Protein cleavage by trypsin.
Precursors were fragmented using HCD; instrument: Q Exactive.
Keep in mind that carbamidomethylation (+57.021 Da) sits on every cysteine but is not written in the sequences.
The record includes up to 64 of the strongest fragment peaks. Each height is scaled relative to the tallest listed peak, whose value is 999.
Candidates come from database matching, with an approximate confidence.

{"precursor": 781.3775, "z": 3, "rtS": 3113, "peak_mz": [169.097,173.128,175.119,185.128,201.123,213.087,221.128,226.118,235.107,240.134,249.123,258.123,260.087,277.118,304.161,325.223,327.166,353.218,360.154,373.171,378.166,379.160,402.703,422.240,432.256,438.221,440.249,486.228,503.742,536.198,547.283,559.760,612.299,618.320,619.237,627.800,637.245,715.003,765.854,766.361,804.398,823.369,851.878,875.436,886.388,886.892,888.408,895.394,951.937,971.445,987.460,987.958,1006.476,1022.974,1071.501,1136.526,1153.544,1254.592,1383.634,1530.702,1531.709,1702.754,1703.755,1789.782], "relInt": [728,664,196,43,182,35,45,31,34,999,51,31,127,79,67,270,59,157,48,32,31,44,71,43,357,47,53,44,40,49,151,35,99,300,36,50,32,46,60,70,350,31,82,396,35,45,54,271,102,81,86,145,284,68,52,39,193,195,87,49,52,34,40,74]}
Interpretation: TVPAAISGDFETFMAWADKER
Match probability: 99%
Also possible: none found
PTMs: none
Chemical formula: C105H156N26O33S
Theoretical neutral mass: 2341.1049 Da
Explained intensity: 89%
Bond coverage: 19 of 20
Observed mass: 2341.111 Da
Assignments: 240.134: int(PAA); 169.097: int(PA); 173.128: a2; 875.436: y7; 432.256: y3; 804.398: y6; 618.320: y5; 1006.476: y8; 895.394: y15^2+; 175.119: y1; 1254.592: y10; 1153.544: y9; 201.123: b2; 353.218: int(PAAI); 547.283: y4; 987.958: y17^2+ isotope; 260.087: int(SGD); 951.937: y16^2+; 1383.634: y11; 987.460: y17^2+; 851.878: y14^2+; 277.118: int(FE); 1789.782: y15; 402.703: y6^2+; 766.361: y12^2+ isotope; 1022.974: y18^2+; 304.161: y2; 765.854: y12^2+; 440.249: b5; 1071.501: y19^2+; 1531.709: y12 isotope; 249.123: int(TF); 627.800: y10^2+; 1530.702: y12; 360.154: int(FET-H2O); 438.221: y7^2+; 221.128: int(TF-CO); 886.892: y15-H2O^2+ isotope; 185.128: int(AI); 422.240: b5-H2O; 503.742: y8^2+; 1703.755: y14 isotope; 1136.526: y9-NH3; 886.388: y15-H2O^2+; 1702.754: y14; 373.171: int(DKE); 378.166: int(FET); 258.123: int(AW); 823.369: y13^2+